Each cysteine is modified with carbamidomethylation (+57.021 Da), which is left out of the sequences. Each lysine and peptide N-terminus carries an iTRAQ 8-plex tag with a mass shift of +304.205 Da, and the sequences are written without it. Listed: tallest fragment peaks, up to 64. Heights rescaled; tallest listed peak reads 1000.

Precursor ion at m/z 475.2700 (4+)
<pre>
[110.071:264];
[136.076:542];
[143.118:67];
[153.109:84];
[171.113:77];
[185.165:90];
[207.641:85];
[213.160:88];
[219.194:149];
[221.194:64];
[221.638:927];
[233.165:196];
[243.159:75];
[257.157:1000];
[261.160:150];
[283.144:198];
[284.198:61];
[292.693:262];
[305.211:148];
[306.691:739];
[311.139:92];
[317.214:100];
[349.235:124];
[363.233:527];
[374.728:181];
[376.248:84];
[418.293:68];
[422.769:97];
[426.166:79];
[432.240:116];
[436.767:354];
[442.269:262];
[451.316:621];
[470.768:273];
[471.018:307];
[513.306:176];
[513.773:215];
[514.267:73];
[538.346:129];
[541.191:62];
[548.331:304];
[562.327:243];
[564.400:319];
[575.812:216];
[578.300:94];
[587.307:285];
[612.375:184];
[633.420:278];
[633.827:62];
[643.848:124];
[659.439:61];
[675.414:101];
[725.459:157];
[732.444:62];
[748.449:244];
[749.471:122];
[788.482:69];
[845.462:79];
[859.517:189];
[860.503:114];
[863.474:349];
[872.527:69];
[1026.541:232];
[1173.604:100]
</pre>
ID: HAVIFYDDLS[Dehydrated]K
Probability correct: 0.35
Runners-up: HAVIFYDD[Dehydrated]LSK (0.20); something else (0.45)
The fragments leave the site open.
Neutral mass: 1897.051 Da
Annotated peaks, assuming the first: 110.071 = Imm-H, 136.076 = Imm-Y, 143.118 = int AV-CO, 171.113 = int AV, 185.165 = int VI-CO, 213.160 = int VI, 221.638 = b_1^2, 233.165 = int IF-CO, 257.157 = b_2^2, 261.160 = int IF, 283.144 = int FY-CO, 284.198 = int AVI, 305.211 = cleaved tag, 306.691 = b_3^2, 311.139 = int FY, 317.214 = y_3^2, 363.233 = b_4^2, 374.728 = y_4^2, 426.166 = int FYD, 432.240 = y_5^2, 436.767 = b_5^2, 442.269 = b_1, 451.316 = y_1, 470.768 = precursor-H2O^4, 471.018 = precursor-NH3^4, 513.306 = b_2, 513.773 = y_6^2, 541.191 = int FYDD, 575.812 = b_7^2, 578.300 = y_7-H2O^2, 587.307 = y_7^2, 612.375 = b_3, 633.420 = y_3, 643.848 = y_8^2, 725.459 = b_4, 748.449 = y_4, 845.462 = y_5-H2O, 863.474 = y_5, 872.527 = b_5, 1026.541 = y_6, 1173.604 = y_7

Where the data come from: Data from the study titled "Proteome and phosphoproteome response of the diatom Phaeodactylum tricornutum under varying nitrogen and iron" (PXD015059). Organism of origin: Phaeodactylum tricornutum. Conditions of this sample: material: cells. Protein cleavage by trypsin. For these measurements the instrument was LTQ Orbitrap Velos.